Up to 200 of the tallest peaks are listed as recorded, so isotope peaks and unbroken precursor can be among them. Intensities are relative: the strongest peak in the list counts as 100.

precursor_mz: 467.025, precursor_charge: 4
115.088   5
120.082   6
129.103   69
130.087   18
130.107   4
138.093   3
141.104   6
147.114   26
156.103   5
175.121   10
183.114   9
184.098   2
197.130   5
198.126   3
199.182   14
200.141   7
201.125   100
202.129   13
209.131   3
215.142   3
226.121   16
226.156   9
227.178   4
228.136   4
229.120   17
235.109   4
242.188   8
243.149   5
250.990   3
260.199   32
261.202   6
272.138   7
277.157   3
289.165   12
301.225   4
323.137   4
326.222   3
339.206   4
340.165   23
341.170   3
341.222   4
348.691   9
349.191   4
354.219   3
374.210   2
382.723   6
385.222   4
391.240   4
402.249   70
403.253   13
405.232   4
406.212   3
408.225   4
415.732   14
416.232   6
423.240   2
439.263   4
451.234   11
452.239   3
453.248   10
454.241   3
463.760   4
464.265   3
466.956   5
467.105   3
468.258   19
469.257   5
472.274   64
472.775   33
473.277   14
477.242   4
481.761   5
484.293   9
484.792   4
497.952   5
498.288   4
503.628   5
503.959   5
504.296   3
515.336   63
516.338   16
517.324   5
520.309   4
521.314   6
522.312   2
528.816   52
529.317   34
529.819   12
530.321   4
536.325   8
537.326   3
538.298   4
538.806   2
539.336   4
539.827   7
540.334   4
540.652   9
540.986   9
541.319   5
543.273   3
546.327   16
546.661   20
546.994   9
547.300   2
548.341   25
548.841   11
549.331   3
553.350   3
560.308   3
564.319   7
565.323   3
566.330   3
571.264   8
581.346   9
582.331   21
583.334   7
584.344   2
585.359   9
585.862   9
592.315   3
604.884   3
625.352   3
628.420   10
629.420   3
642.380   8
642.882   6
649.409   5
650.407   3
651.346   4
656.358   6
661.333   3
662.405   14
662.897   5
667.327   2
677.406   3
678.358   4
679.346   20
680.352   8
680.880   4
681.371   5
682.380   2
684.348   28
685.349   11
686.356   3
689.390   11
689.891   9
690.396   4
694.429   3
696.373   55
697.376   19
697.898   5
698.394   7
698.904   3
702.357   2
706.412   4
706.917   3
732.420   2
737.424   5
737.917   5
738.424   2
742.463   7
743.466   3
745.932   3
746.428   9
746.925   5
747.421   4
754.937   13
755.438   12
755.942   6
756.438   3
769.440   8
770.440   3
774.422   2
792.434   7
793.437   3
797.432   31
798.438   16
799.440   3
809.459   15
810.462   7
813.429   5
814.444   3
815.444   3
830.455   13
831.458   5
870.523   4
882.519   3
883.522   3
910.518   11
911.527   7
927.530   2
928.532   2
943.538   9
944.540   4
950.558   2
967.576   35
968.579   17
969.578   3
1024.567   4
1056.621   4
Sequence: DLKPQNLLINRNGELK - 0.99
Modifications: none | Chemical formula: C81H141N25O25 | Intensity explained: 56% | Bond coverage: 11 of 15 | Protein: Cyclin-dependent kinase 5 (CDK5, Q00535) | Protein positions: 126-141 | Taxon: Homo sapiens | Neutral mass: 1864.071 Da | Order not shown by the fragments: D1-L2, N10-R11, N12-E14
Marked peaks: 147.11 -> y1; 260.20 -> y2; 560.31 -> y5; 830.46 -> y7; 415.73 -> y7^2; 943.54 -> y8; 472.27 -> y8^2; 1056.62 -> y9; 528.82 -> y9^2; 585.36 -> y10^2; 642.38 -> y11^2; 706.41 -> y12^2; 754.94 -> y13^2; 503.63 -> y13^3; 546.33 -> y14^3; 229.12 -> b2; 582.33 -> b5; 696.37 -> b6; 348.69 -> b6^2; 809.46 -> b7; 405.23 -> b7^2; 129.10 -> y1-H2O; 130.09 -> y1-NH3; 242.19 -> y2-H2O; 698.39 -> y6-H2O; 813.43 -> y7-NH3; 463.76 -> y8-NH3^2; 697.90 -> y12-NH3^2; 745.93 -> y13-H2O^2; 746.43 -> y13-NH3^2; 339.21 -> b3-H2O; 564.32 -> b5-H2O; 678.36 -> b6-H2O; 679.35 -> b6-NH3; 792.43 -> b7-NH3; 201.13 -> a2; 198.13 -> internal-PQ-CO; 199.18 -> internal-LL-CO; 200.14 -> internal-NL-CO; 226.12 -> internal-PQ; 226.16 -> internal-KP; 227.18 -> internal-LL; 228.14 -> internal-NL; 340.17 -> internal-PQN; 341.22 -> internal-NLL; 354.22 -> internal-KPQ; 453.25 -> internal-PQNL; 468.26 -> internal-KPQN; 130.11 -> y1-H2O+i; 202.13 -> a2+i; 261.20 -> y2+i; 341.17 -> internal-PQN+i; 349.19 -> b6^2+i; 416.23 -> y7^2+i; 464.27 -> y8-NH3^2+i; 469.26 -> internal-KPQN+i; 472.78 -> y8^2+i; 473.28 -> y8^2+2i; 503.96 -> y13^3+i; 504.30 -> y13^3+2i; 529.32 -> y9^2+i; 529.82 -> y9^2+2i; 530.32 -> y9^2+3i; 546.66 -> y14^3+i; 546.99 -> y14^3+2i; 565.32 -> b5-H2O+i; 583.33 -> b5+i; 585.86 -> y10^2+i; 642.88 -> y11^2+i; 680.35 -> b6-NH3+i; 697.38 -> b6+i; 706.92 -> y12^2+i; 746.93 -> y13-NH3^2+i; 747.42 -> y13-NH3^2+2i; 755.44 -> y13^2+i; 755.94 -> y13^2+2i; 756.44 -> y13^2+3i; 793.44 -> b7-NH3+i; 810.46 -> b7+i; 831.46 -> y7+i; 944.54 -> y8+i

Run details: The sample under study is from Homo sapiens. Protease for the digest: trypsin. Precursor fragmentation: HCD.